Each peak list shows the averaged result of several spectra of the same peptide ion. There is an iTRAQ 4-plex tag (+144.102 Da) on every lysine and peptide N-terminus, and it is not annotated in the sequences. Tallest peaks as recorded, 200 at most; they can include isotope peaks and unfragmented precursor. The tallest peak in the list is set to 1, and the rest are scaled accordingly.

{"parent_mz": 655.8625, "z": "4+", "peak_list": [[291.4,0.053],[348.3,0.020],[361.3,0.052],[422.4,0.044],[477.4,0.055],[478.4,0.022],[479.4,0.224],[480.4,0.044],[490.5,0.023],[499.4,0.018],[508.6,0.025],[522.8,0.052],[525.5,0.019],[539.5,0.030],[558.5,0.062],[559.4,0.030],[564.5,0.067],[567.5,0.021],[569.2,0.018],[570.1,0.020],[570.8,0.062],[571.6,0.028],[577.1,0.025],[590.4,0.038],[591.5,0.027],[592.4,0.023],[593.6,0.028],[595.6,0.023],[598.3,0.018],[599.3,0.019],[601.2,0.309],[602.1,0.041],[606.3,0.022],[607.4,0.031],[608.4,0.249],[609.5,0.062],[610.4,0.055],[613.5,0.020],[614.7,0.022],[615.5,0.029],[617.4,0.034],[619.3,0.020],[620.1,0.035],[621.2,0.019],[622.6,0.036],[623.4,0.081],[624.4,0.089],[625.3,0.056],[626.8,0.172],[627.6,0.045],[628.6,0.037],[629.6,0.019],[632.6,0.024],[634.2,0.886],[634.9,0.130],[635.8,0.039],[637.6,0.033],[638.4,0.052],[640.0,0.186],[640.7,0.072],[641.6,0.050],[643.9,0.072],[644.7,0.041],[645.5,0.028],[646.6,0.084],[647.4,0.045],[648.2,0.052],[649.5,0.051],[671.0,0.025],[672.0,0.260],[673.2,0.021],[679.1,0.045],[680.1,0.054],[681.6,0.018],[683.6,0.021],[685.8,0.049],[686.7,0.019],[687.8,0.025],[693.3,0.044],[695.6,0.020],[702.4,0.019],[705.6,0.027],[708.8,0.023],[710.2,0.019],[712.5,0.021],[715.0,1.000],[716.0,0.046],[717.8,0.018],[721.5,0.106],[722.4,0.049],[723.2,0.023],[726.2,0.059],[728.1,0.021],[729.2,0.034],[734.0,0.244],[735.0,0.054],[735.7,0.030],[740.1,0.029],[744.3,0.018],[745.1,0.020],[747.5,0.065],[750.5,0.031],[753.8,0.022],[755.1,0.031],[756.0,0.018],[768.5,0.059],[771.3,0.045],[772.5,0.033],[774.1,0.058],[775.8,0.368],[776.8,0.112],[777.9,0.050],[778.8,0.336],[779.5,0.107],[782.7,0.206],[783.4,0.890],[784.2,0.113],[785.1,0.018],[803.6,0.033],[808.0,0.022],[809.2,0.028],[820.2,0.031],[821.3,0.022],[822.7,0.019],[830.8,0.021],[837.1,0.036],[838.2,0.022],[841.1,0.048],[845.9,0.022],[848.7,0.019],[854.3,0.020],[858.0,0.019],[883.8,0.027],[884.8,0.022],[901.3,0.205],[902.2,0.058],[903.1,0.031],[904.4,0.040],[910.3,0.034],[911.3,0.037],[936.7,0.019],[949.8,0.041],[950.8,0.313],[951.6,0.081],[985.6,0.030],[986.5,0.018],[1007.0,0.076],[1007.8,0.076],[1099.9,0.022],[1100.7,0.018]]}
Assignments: 479.4: y3 +GMK, 608.4: y4 +E, 721.5: y5 +I, 626.8: y10^2, 747.5: b5, 901.3: b13^2, 601.2: b13^3, 950.8: b14^2 +V, 634.2: b14^3, 672.0: b15^3 +I, 715.0: b16^3 +E, 734.0: b17^3 +G, 480.4: y3 iso1, 609.5: y4 iso1, 722.4: y5 iso1
First choice: TSWLDNKHVVFGQVIEGMK
Match confidence: confident
Next best: none
Mods: only the fixed ones; Chemical formula: C111[13C]9H190N29[15N]3O31S; Bond coverage: 7 of 18; Protein: Peptidyl-prolyl cis-trans isomerase CYP20-3, chloroplastic (CYP20-3, P34791); Residues: 210-228; Stretches of unproven order: T1-D5, N6-V9, V10-Q13, M18-K19

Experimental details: Species of origin: Arabidopsis thaliana. The method of fragmentation was CID. Fragment tolerance: 0.5 m/z.